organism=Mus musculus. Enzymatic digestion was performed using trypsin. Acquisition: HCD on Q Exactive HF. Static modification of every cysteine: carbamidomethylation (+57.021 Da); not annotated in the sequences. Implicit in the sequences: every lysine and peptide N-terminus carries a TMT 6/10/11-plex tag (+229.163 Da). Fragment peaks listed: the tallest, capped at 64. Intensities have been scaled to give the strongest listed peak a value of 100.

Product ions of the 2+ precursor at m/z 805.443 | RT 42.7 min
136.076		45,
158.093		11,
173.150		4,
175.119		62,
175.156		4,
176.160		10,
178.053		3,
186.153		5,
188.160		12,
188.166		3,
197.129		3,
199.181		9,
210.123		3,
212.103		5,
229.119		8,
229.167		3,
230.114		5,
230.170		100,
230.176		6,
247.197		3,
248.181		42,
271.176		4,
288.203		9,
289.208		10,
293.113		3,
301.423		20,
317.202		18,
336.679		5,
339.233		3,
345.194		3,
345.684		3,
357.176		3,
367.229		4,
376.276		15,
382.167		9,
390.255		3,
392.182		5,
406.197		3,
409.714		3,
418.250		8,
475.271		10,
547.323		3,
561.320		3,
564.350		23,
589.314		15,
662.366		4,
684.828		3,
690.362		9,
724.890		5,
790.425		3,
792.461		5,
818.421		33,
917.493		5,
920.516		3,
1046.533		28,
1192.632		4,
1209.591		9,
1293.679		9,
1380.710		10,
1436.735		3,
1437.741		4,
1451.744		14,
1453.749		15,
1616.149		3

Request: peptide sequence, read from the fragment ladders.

Taking the precursor at m/z 805.443 with its charge of 2+, we get a neutral mass of 1608.871 Da.

y series, reading in from the C-terminus, initial value water plus a proton (19.018):
y1 175.119: +156.101 = R
y2 288.203: +113.084 = L/I
y4 564.350: +276.147 = maybe L/I + Y; order not shown
y6 792.461: +228.111 = maybe D + L/I, or E + V, or M + P; order not shown
y7 920.516: +128.055 = Q
y(n) 1192.632: +272.116 = a gap, left open
y(n) 1293.679: +101.047 = T
What is left from the last y ion to MH+: 316.20 = S with the terminal +229.16

Take a proton (1.007) as the start and read the b series from the N-terminus:
b1 317.202: +316.195 = S with the terminal +229.16
b2 418.250: +101.048 = T
b3 475.271: +57.021 = G
b4 589.314: +114.043 = N
b5 690.362: +101.048 = T
b6 818.421: +128.059 = Q
b7 917.493: +99.072 = V
b8 1046.533: +129.040 = E
b9 1209.591: +163.058 = Y
From the last b ion to the whole peptide (MH+ - H2O): 382.28 = a gap, left open

b 1209.591 plus y 288.203 differs from the neutral mass plus two protons by 113.09 = L/I

The matched sequence, STGNTQVEYIIR, has a theoretical mass of 1608.867 Da. Telling L from I takes more than these masses.

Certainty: 99%
Ions assigned:
ion	m/z
immonium Y	136.076
y1-NH3	158.093
y1	175.119
TQ-H2O internal	212.103
VE internal	229.119
TQ internal	230.114
intact tag	230.170
y2-NH3	271.176
y2	288.203
a1	289.208
EY internal	293.113
b1	317.202
QVE internal	357.176
a2	390.255
VEY internal	392.182
EYI internal	406.197
b2	418.250
b3	475.271
y4-NH3	547.323
a4	561.320
y4	564.350
b4	589.314
a5	662.366
b5	690.362
a6	790.425
y6	792.461
b6	818.421
b7	917.493
y7	920.516
b8	1046.533
y10	1192.632
b9	1209.591
y11	1293.679